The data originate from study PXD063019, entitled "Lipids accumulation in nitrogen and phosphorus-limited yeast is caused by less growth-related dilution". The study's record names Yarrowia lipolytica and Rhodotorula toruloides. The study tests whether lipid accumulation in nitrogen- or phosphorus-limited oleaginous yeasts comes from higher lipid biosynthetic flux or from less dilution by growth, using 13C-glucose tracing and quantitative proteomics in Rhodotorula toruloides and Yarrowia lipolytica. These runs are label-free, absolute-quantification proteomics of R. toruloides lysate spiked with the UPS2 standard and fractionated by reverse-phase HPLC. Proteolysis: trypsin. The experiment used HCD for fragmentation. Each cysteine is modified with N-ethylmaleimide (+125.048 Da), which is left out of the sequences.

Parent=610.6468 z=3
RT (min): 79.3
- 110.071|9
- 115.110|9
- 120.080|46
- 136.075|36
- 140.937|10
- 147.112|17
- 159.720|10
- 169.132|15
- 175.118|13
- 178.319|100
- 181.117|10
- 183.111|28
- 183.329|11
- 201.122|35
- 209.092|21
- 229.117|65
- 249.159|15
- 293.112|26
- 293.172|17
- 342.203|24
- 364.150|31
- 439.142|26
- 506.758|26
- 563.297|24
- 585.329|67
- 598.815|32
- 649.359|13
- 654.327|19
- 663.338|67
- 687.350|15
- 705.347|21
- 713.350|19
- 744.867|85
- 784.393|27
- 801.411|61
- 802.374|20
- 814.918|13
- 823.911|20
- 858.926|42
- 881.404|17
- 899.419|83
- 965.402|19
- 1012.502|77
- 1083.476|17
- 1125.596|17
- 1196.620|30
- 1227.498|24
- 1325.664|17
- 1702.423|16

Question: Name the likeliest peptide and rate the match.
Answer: LDIYEALLDAQAHTEK - 99%

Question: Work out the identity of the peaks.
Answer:
- y1, 147.11
- y6, 713.35
- y7, 784.39
- y8, 899.42
- y9, 1012.50
- y9²⁺, 506.76
- y10, 1125.60
- y10²⁺, 563.30
- y11, 1196.62
- y11²⁺, 598.82
- y12, 1325.66
- y12²⁺, 663.34
- y13²⁺, 744.87
- y14²⁺, 801.41
- y15²⁺, 858.93
- b2, 229.12
- b3, 342.20
- b6, 705.35
- y8-H2O, 881.40
- y12-H2O²⁺, 654.33
- a2, 201.12
- YE internal, 293.11
- YEA internal, 364.15
- imm(H), 110.07
- imm(Y), 136.08

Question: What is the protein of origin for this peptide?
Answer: BY PROTMAP: gi|342319282|gb|EGU11231.1| Metallopeptidase MepB [Rhodotorula glutinis ATCC 204091] (FGENESH: predicted gene_1.795, A0A0K3C5I1, Rhodotorula toruloides), residues 172 to 187; number of other genes with the same peptide: 3.